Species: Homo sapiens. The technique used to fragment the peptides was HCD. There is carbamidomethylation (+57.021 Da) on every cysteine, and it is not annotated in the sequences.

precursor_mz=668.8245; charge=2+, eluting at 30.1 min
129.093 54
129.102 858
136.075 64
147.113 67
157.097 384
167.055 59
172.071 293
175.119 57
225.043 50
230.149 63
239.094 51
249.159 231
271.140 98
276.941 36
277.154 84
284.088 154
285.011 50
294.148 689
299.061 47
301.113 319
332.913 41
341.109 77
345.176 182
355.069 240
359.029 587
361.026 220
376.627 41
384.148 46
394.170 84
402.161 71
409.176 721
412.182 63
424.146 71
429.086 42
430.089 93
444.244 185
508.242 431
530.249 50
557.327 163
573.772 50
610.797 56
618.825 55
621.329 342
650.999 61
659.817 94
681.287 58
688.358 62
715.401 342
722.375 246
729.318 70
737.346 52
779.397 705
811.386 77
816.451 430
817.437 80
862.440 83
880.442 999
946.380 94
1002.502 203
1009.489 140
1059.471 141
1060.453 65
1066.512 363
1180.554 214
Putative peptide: GVNGETGTLVDM[+15.9949]K
Conf.: 99%
Modifications: oxidation on M12; Elemental formula: C54H93N15O22S; Explained intensity: 70%; Source protein: T-complex protein 1 subunit gamma (CCT3, P49368); Residues: 479-491
Interpreted peaks: 147.113 y(1) +K, 294.148 y(2) +M[+15.9949], 409.176 y(3) +D, 508.242 y(4) +V, 621.329 y(5) +L, 722.375 y(6) +T, 779.397 y(7) +G, 880.442 y(8) +T, 1009.489 y(9) +E, 1066.512 y(10) +G, 1180.554 y(11) +N, 157.097 b(2) +GV, 271.140 b(3) +N, 230.149 y(2)-CH4SO, 345.176 y(3)-CH4SO, 444.244 y(4)-CH4SO, 557.327 y(5)-CH4SO, 715.401 y(7)-CH4SO, 816.451 y(8)-CH4SO, 862.440 y(8)-H2O, 129.102 a(2), 659.817 prec-H2O 2+, 172.071 int(NG), 301.113 int(NGE), 402.161 int(NGET)